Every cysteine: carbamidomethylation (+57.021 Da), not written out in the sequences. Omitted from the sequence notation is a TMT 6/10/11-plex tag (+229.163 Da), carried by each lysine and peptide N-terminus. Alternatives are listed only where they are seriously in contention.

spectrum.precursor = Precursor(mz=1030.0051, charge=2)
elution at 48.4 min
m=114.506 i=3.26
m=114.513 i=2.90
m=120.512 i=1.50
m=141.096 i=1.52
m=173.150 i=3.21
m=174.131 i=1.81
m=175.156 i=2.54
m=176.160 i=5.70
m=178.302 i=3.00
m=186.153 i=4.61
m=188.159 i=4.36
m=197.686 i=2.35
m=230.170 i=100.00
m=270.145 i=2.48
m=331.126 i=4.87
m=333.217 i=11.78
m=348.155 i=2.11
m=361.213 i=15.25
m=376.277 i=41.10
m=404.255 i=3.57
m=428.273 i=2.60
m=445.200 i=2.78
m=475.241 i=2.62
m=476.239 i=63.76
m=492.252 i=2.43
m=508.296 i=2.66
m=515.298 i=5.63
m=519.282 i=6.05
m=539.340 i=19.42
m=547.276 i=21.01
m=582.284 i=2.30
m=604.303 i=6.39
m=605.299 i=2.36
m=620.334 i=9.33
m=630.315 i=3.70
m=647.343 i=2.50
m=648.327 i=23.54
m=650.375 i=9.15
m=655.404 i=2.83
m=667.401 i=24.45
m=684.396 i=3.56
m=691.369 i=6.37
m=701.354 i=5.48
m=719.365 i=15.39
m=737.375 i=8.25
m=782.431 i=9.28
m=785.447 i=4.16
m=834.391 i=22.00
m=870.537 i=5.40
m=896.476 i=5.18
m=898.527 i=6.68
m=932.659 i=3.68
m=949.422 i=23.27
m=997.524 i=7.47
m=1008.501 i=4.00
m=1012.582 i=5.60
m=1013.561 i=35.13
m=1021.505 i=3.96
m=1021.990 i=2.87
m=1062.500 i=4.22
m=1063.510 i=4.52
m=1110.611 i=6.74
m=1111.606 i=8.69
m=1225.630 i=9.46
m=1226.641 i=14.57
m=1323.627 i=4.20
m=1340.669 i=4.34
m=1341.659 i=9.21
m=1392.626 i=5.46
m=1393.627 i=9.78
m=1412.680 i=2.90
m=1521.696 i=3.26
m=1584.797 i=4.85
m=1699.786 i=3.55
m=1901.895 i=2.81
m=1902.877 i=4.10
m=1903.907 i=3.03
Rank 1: MDATAN[+0.9840]DITNDQYK
Confidence: 99%
Chemical formula: C81[13C]8H141N19[15N]2O32S
Calculated mass: 2057.9981 Da
Precursor mass error: -1.2 ppm
Intensity explained: 70%
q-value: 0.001
Protein's organism: Mus musculus
Fragment ions:
| m/z | ion |
|---|---|
| 230.170 | cleaved tag |
| 331.126 | internal TND |
| 333.217 | a1 |
| 361.213 | b1 |
| 376.277 | y1 |
| 445.200 | internal N[+0.9840]DIT |
| 476.239 | b2 |
| 519.282 | a3 |
| 539.340 | y2 |
| 547.276 | b3 |
| 620.334 | a4 |
| 630.315 | b4-H2O |
| 648.327 | b4 |
| 650.375 | y3-NH3 |
| 667.401 | y3 |
| 691.369 | a5 |
| 701.354 | b5-H2O |
| 719.365 | b5 |
| 782.431 | y4 |
| 834.391 | b6 |
| 896.476 | y5 |
| 949.422 | b7 |
| 997.524 | y6 |
| 1021.505 | p-NH3^2+ |
| 1062.500 | b8 |
| 1063.510 | b8 isotope |
| 1110.611 | y7 |
| 1111.606 | y7 isotope |
| 1225.630 | y8 |
| 1323.627 | y9-NH3 |
| 1340.669 | y9 |
| 1392.626 | b11 |

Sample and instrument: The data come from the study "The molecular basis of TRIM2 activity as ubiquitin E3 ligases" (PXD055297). The study covers Homo sapiens and Mus musculus. Lysis, reduction/alkylation, SP3 trypsin digestion, TMT isobaric labelling, pooling, offline high pH reversed-phase fractionation; nanoLC C18 with DDA on Orbitrap Fusion Lumos, positive mode. Recorded for this sample: method: TMT isobaric labelling, high pH reversed-phase fractionation, nanoLC-MS/MS DDA; fraction: fraction 7. The proteins had been digested by trypsin. Peptides were fragmented with HCD.